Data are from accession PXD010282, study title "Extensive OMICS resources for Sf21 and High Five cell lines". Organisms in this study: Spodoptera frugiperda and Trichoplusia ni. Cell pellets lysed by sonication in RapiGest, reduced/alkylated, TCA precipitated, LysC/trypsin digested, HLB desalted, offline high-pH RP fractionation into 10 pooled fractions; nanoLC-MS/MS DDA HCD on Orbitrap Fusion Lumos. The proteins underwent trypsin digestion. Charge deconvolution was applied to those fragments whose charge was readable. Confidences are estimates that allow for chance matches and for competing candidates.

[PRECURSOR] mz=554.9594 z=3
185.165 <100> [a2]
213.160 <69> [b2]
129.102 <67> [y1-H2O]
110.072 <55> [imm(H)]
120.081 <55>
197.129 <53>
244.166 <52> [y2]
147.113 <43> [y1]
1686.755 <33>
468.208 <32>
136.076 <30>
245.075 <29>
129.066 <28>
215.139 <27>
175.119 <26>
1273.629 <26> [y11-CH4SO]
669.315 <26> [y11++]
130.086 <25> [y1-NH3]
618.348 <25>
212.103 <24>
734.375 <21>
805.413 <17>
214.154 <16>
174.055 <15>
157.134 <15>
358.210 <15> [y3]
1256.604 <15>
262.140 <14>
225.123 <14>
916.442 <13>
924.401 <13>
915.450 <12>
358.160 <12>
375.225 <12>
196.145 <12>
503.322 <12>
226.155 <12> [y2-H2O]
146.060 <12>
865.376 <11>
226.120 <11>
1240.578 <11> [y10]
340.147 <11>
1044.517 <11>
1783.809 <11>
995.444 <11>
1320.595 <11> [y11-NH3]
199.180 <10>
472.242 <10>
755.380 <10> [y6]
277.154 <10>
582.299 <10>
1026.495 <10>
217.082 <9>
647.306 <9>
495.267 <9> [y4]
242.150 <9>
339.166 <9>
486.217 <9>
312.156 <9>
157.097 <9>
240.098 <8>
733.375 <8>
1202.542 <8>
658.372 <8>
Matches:
1) VLLPNNQELM(+15.99)HNPK (0.85)
2) VLIPNNQELM(+15.99)HNPK (0.15)
The sequence fits with Ile and with Leu.
Mods: oxidation on M10
Chemical formula: C72H119N21O22S
Theoretical neutral mass: 1661.8559 Da
Precursor mass error: +0.3 ppm
Explained intensity: 40%
Bonds covered: 8 of 13
Observed mass: 1661.856 Da
Order not shown by the fragments: V1-L2, N5-E8, L9-M10